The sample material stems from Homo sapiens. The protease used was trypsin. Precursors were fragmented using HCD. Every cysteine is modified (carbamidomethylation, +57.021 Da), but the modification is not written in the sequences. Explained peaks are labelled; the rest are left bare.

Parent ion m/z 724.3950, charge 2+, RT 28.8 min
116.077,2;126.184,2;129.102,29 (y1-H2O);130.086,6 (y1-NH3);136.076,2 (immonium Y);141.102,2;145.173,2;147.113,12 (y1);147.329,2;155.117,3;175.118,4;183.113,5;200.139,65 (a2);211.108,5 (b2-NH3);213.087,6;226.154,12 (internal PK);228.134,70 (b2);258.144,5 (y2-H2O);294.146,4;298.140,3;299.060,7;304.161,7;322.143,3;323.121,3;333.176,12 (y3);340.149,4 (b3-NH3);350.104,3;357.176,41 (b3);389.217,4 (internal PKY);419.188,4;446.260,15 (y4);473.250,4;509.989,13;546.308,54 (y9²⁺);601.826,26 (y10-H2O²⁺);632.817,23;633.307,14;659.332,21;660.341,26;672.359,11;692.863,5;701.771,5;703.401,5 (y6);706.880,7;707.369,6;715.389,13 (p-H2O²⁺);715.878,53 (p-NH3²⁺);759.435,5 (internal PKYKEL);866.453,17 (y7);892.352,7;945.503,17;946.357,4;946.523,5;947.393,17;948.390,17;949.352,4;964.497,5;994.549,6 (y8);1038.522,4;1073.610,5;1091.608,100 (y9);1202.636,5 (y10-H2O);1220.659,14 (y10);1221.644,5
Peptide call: NLEPKYKELGEK [99%]
PTMs: none | Molecular formula: C65H106N16O21 | Calculated mass: 1446.7718 Da | Mass error: +2.5 ppm | Share of listed intensity explained: 67% | Bonds covered: 8 of 11 | Protein's organism: Homo sapiens